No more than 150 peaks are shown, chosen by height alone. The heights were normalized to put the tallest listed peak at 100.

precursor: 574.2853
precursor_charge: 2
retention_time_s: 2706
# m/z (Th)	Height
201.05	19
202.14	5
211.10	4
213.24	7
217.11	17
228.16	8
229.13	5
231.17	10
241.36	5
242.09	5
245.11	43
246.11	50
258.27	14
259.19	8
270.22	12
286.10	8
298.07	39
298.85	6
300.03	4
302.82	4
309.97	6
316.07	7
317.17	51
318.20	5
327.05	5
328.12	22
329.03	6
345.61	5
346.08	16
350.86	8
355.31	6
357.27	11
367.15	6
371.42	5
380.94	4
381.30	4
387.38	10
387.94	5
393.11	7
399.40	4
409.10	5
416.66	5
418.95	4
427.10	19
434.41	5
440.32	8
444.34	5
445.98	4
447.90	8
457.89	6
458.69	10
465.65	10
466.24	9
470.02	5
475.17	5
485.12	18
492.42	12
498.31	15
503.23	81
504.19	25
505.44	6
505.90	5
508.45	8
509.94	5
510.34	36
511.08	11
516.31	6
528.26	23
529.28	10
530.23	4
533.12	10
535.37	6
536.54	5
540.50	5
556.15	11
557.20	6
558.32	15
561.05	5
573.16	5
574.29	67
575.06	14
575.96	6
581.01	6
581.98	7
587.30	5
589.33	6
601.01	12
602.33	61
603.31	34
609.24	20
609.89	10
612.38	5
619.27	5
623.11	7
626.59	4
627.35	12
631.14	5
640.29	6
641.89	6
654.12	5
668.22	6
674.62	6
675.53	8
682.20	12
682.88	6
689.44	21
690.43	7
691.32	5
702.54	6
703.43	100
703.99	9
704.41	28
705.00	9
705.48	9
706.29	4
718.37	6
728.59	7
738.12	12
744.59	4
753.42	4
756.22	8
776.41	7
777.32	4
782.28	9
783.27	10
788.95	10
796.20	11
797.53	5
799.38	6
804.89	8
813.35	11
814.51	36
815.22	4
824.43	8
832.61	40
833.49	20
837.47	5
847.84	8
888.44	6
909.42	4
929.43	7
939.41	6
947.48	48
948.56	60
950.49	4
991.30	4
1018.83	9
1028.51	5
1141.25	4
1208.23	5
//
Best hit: EADETVWAVK
Confidence in the match: 0.99
Runners-up: none close
Theoretical neutral mass: 1146.5557 Da
Intensity explained: 32%
Backbone bonds with an ion: 7 of 9
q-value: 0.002
Annotation:
703.43 y6
503.23 y4
602.33 y5
317.17 y3
246.11 y2
947.48 y8
832.61 y7
298.07 b3-H2O
504.19 y4 iso1
833.49 y7 iso1
427.10 b4-H2O
201.05 b2
813.35 b7-H2O
228.16 y2-H2O
316.07 b3
929.43 y8-H2O

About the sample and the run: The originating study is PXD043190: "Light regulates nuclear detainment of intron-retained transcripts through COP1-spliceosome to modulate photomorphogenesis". This one is from Arabidopsis thaliana. Sample details: genotype: DCS6 overexpression (YFP tag); treatment: immunoprecipitation bait DCS6 (YFP tag). The peptides result from digestion with trypsin. The mass spectrometer used was Orbitrap Fusion, with HCD as the fragmentation method. Expect fragment mass errors of up to 0.5 m/z.